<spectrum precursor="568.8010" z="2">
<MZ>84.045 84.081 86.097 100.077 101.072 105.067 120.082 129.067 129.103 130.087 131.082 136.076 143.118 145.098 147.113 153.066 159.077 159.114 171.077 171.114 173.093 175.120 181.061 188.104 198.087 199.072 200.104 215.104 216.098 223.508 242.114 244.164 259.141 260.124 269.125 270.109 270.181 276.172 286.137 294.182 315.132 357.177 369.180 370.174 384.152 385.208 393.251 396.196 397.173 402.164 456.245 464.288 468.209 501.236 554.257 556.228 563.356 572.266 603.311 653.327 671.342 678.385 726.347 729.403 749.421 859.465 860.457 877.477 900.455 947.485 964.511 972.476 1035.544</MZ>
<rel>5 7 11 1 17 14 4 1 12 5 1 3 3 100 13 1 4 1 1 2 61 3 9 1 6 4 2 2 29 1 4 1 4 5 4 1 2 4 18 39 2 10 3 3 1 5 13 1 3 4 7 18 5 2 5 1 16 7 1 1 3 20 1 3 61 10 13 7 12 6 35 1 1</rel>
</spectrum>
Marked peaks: y1 147.113 | y2 294.182 | y3 393.251 | y4 464.288 | y5 563.356 | y6 678.385 | y7 749.421 | y8 877.477 | y9 964.511 | y10 1035.544 | b2 173.093 | b3 260.124 | y1-H2O 129.103 | y1-NH3 130.087 | y2-H2O 276.172 | y8-H2O 859.465 | y8-NH3 860.457 | y9-NH3 947.485 | b3-H2O 242.114 | b4-H2O 370.174 | b8-H2O 726.347 | b10-H2O 972.476 | a2 145.098 | int(AS-CO) 131.082 | int(VA-CO) 143.118 | int(AS) 159.077 | int(VA) 171.114 | int(SQ-CO) 188.104 | int(SQ-H2O) 198.087 | int(QA) 200.104 | int(DV) 215.104 | int(SQ) 216.098 | int(VAV) 270.181 | int(QAD) 315.132 | int(ADVA) 357.177 | int(DVAV) 385.208 | int(SQAD) 402.164 | immonium Q-NH3 84.045 | immonium K-NH3 84.081 | immonium Q 101.072 | immonium F 120.082
Ranking: {"TASQADVAVFK": 0.99}
Modified residues: none; Chemical formula: C50H81N13O17; Backbone bonds with an ion: 10 of 10; Observed mass: 1135.587 Da; Order not fixed by the main ion series: none

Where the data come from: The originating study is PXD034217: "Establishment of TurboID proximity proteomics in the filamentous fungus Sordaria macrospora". Derived from Sordaria macrospora. Conditions of this sample: material: mycelium; medium: Sordaria Westergaard's medium with 50 nM biotin and 40 mg/L arginine; time: 4 days growth; treatment: biotin boost 10 µM, 30 min; extract: biotin affinity purification (Strep-Tactin). Protein digestion was performed with trypsin. The measurements were made on Q Exactive HF. Processing: isotope clusters collapsed and converted to charge 1; other peaks left as measured.